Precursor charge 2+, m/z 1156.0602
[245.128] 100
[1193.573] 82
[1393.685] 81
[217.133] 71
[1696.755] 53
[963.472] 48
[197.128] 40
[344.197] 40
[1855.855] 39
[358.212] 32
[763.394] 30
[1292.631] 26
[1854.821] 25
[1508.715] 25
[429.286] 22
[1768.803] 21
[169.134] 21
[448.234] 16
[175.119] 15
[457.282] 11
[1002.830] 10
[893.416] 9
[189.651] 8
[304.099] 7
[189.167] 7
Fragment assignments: 175.119 = y1, 448.234 = y4, 763.394 = y7, 963.472 = y9, 1193.573 = y11, 1292.631 = y12, 1393.685 = y13, 1508.715 = y14, 1696.755 = y16, 1854.821 = y18, 197.128 = b2, 344.197 = b3, 457.282 = b4, 169.134 = a2, 429.286 = a4, 217.133 = int(PF-28), 245.128 = int(PF), 304.099 = int(GMD), 358.212 = int(PFI)
Call: VPFISAGMDTVTEAEMAIAMAR (prob. 0.99)
PTMs: none | Chemical formula: C99H163N25O32S3 | Calculated monoisotopic mass: 2310.1058 Da | Error: +0.0 ppm | Bond coverage: 12 of 21 | Measured neutral mass: 2310.106 Da

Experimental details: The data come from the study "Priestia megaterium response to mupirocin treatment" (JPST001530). The sample material stems from Priestia megaterium NBRC 15308 = ATCC 14581. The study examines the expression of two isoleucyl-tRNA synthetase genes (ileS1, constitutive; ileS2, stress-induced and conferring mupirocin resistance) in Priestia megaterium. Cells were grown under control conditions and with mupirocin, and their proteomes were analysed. Proteomic analysis of Priestia megaterium cells on a Q Exactive mass spectrometer. Sample conditions: strain: NBRC 15308 (ATCC 14581). Enzyme: trypsin. Data acquired on Q Exactive.